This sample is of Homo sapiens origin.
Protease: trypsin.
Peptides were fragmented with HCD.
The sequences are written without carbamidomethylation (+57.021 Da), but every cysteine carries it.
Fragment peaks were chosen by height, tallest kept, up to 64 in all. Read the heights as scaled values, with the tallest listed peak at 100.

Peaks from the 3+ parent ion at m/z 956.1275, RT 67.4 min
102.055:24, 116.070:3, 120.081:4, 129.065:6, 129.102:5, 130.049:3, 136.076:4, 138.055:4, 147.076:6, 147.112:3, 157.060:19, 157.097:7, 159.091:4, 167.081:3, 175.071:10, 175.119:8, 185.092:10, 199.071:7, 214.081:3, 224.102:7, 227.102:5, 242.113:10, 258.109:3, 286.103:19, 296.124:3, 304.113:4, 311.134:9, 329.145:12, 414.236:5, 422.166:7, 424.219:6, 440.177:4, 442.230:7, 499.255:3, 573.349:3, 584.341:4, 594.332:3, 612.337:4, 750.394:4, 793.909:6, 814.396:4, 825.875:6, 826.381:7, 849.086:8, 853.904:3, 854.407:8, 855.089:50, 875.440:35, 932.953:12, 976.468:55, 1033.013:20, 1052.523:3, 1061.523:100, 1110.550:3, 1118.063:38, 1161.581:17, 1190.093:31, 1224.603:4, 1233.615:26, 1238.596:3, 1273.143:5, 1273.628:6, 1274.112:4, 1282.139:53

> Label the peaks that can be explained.
y18++ (1061.523), y16++ (976.468), y23++ (1282.139), y23+++ (855.089), y19++ (1118.063), y14++ (875.440), y21++ (1190.093), y22++ (1233.615), Imm-E (102.055), y17++ (1033.013), b3-H2O (286.103), b2-H2O (157.060), y20++ (1161.581), y15++ (932.953), PSGS internal (329.145), b2 (175.071), PS internal (185.092), PSG internal (242.113), y1 (175.119), PS-CO internal (157.097), PSG-H2O internal (224.102), PSGSL internal (442.230), y23-NH3++ (1273.628), y13++ (793.909), a2 (147.076), EP internal (227.102), y12++ (750.394), b3 (304.113), Imm-Y (136.076), y22-H2O++ (1224.603), y18-H2O++ (1052.523), PS-H2O internal (167.081), y4 (573.349), QE internal (258.109)

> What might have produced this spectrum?
SSEPSGSLGLSDYSGLQEELQELRER [99%]